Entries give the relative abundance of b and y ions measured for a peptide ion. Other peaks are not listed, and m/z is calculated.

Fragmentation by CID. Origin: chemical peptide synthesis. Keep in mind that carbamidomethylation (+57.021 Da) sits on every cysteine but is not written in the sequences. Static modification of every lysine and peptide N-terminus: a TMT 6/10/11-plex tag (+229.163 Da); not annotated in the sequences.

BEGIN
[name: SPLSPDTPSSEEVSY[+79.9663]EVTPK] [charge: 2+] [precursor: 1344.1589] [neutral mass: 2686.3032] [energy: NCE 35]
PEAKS
376.276	3 y1
473.328	77 y2
527.339	12 b3
574.376	21 y3
614.371	37 b4
673.445	8 y4
711.424	3 b5
802.487	6 y5
826.451	100 b6
832.387	1 y12++
880.913	4 y13++
927.498	31 b7
931.437	3 y14++
988.951	6 y15++
1037.477	9 y16++
1045.517	5 y6
1080.993	3 y17++
1111.583	8 b9
1132.549	23 y7
1137.535	3 y18++
1186.061	30 y19++
1198.615	8 b10
1231.617	17 y8
1327.658	15 b11
1360.660	2 y9
1456.700	13 b12
1489.703	3 y10
1555.769	15 b13
1576.734	7 y11
1642.801	3 b14
1663.766	26 y12
1760.819	33 y13
1861.867	40 y14
1885.831	2 b15
1976.894	8 y15
END

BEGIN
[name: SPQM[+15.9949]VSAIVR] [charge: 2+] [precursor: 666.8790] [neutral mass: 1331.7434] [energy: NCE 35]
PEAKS
273.174	2 y5++
274.187	3 y2
317.202	95 b1
387.271	6 y3
396.226	2 y7++
414.255	2 b2
458.309	7 y4
460.255	1 y8++
508.781	28 y9++
542.314	10 b3
545.341	14 y5
644.409	25 y6
689.349	7 b4
788.417	9 b5
791.444	7 y7
875.449	7 b6
919.503	3 y8
946.487	21 b7
1016.556	100 y9
1059.571	20 b8
1158.639	36 b9
END

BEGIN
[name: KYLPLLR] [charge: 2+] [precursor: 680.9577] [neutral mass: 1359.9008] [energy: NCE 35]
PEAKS
288.203	2 y2
401.287	1 y3
480.818	12 b4++
498.340	31 y4
537.360	100 b5++
587.428	36 b1
593.902	54 b6++
611.424	12 y5
750.491	30 b2
774.487	31 y6
863.576	62 b3
960.628	2 b4
1073.712	27 b5
1186.796	53 b6
END

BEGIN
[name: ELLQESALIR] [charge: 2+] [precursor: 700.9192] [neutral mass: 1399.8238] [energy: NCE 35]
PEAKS
288.203	5 y2
359.213	67 b1
401.287	6 y3
472.297	61 b2
559.356	100 y5
585.381	64 b3
688.399	23 y6
713.440	46 b4
816.457	58 y7
842.482	85 b5
929.541	93 y8
1000.551	52 b7
1042.625	89 y9
1113.635	79 b8
1226.719	49 b9
END

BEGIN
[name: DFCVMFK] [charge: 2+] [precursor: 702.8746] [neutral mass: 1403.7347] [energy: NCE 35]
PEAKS
345.197	63 b1
376.276	71 y1
377.230	10 y4++
492.266	30 b2
523.344	65 y2
530.780	3 y6++
652.296	71 b3
654.385	100 y3
751.365	58 b4
753.453	46 y4
882.405	59 b5
913.484	56 y5
1029.474	42 b6
1060.552	67 y6
END

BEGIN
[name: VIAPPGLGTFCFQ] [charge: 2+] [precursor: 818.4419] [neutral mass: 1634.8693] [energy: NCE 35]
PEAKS
294.145	4 y2
329.239	9 b1
442.323	28 b2
454.175	7 y3
513.360	86 b3
601.244	7 y4
610.413	2 b4
702.292	4 y5
759.313	18 y6
764.487	4 b6
872.397	3 y7
877.571	22 b7
934.592	4 b8
1026.471	2 y9
1035.640	11 b9
1123.524	100 y10
1182.708	15 b10
1194.561	24 y11
1307.645	4 y12
1342.739	10 b11
1489.807	5 b12
END

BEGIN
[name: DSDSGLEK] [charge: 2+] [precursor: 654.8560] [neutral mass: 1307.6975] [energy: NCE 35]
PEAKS
345.197	20 b1
376.276	35 y1
381.732	1 y5++
432.229	9 b2
482.761	2 y7++
505.318	14 y2
547.256	100 b3
618.402	14 y3
634.288	12 b4
675.424	11 y4
691.310	5 b5
762.456	90 y5
804.394	12 b6
877.483	7 y6
933.436	29 b7
964.515	23 y7
END